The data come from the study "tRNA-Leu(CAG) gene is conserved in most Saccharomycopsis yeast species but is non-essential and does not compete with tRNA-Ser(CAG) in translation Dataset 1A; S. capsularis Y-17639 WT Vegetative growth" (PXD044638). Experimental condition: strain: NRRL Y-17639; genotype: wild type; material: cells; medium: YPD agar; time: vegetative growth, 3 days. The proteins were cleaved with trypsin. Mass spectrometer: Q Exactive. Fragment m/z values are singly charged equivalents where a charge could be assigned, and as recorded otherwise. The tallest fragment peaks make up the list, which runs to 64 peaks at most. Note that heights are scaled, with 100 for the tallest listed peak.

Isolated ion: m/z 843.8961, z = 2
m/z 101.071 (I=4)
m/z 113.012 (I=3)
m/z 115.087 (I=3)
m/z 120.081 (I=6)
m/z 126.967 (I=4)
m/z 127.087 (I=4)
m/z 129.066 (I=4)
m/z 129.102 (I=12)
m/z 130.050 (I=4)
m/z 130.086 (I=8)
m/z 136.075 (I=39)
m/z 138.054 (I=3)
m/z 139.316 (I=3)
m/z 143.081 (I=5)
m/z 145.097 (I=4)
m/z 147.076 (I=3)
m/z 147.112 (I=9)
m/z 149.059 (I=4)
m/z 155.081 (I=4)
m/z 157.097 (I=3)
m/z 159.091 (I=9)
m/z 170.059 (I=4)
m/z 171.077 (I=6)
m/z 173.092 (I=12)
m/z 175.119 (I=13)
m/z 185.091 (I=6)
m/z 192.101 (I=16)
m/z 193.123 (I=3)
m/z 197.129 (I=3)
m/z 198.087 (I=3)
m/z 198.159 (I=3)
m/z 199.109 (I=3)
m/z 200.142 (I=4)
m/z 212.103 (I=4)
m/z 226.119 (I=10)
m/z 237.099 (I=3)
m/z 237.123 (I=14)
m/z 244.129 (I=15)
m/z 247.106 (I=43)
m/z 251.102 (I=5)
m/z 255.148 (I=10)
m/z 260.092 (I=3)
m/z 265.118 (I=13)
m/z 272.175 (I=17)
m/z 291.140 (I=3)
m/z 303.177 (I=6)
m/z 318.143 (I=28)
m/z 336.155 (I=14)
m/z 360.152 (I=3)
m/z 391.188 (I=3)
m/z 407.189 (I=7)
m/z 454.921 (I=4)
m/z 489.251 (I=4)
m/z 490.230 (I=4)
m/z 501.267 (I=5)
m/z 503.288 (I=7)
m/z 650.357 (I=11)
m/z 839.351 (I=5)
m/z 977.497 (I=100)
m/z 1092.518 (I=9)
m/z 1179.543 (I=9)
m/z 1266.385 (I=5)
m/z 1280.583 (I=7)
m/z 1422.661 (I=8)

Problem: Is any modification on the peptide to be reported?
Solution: None.

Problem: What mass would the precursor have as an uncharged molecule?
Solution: The value is 1685.778 Da, the product of (m/z − 1.00728) and 2.

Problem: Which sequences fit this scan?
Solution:
  YTAATSDPTEFSLQR	probable, 90%

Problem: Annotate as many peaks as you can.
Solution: imm Q 101.071, internal AA-CO 115.087, imm F 120.081, imm Y 136.075, internal AA 143.081, internal TA-CO 145.097, internal TA-H2O 155.081, internal TA 173.092, y1 175.119, internal TAA-H2O 226.119, a2 237.123, internal TAA 244.129, b2-H2O 247.106, b2 265.118, y2 303.177, b3-H2O 318.143, b3 336.155, b4 407.189, y8 2+ 489.251, b5-H2O 490.230, y4 503.288, y5 650.357, y8 977.497, y9 1092.518, y10 1179.543, y11 1280.583, y13 1422.661